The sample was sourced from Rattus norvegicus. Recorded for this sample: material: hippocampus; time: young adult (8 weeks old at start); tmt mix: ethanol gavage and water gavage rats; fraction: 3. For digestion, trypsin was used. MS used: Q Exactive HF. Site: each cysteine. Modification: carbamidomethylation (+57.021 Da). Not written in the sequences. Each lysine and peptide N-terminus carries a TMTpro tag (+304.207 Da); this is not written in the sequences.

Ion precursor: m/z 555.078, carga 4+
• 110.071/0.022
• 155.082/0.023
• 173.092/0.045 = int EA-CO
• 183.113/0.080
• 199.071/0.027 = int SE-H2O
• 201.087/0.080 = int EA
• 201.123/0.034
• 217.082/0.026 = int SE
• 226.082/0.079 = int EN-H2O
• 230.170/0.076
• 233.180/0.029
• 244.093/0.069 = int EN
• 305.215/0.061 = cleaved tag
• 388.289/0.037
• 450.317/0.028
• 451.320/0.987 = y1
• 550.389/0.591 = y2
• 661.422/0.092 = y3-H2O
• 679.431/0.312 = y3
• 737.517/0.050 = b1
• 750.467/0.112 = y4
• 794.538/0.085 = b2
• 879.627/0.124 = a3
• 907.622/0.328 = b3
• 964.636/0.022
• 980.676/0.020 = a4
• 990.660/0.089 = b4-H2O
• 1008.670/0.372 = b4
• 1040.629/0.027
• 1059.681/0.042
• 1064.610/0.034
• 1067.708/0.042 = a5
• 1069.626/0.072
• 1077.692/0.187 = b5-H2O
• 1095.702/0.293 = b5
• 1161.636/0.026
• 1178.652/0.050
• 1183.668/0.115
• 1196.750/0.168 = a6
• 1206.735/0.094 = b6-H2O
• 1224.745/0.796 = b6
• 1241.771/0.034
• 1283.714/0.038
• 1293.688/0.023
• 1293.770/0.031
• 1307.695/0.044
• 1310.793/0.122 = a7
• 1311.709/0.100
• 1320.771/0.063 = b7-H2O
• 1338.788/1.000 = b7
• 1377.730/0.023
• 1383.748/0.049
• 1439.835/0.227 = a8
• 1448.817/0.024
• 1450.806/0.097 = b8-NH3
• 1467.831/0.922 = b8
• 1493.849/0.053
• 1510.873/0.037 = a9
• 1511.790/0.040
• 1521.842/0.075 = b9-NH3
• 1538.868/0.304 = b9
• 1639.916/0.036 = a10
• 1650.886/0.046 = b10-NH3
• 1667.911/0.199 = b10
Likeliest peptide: KGITSENEAEVK (0.99)
Molecular formula: C78[13C]21H168N18[15N]6O31 | Monoisotopic mass: 2216.2834 Da | Matched intensity: 88% | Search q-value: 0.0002 | Protein match: Wolframin ER transmembrane glycoprotein (Wfs1, E9PT53) | Location: 207-218 | Taxon: Rattus norvegicus | Observed mass: 2216.283 Da